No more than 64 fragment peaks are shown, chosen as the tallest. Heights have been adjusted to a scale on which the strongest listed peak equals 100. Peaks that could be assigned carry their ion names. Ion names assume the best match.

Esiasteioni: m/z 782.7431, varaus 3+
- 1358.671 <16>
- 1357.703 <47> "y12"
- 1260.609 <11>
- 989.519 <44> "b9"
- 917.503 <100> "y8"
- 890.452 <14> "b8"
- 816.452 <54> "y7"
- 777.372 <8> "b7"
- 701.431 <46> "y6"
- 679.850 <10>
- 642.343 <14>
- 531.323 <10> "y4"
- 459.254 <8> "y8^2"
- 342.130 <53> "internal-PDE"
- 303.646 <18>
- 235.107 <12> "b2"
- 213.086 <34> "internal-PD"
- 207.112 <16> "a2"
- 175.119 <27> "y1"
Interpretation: SFIDKGELVPDEVTN(deam)GIVKER (prob. 90%)
PTMs: deamidation on N15; Chemical formula: C103H168N26O36; Precursor error: -1.7 ppm; Backbone bonds with an ion: 9 of 20; Source protein: Adenylate kinase (adk, Q8DS33); Observed mass: 2345.207 Da; Order not shown by the fragments: S1-F2, I3-E7, P10-V13, G16-I17, V18-E20

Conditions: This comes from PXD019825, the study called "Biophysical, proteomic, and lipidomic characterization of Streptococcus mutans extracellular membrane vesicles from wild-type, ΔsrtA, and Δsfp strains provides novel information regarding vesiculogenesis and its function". Species sampled: Streptococcus mutans serotype C. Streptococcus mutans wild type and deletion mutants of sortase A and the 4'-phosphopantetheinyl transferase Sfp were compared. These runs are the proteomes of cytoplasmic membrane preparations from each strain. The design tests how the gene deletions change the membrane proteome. Sample details: material: cytoplasmic membrane; medium: Terleckyj defined medium; genotype: sfp deletion. Digest: trypsin. The data come from Q Exactive HF.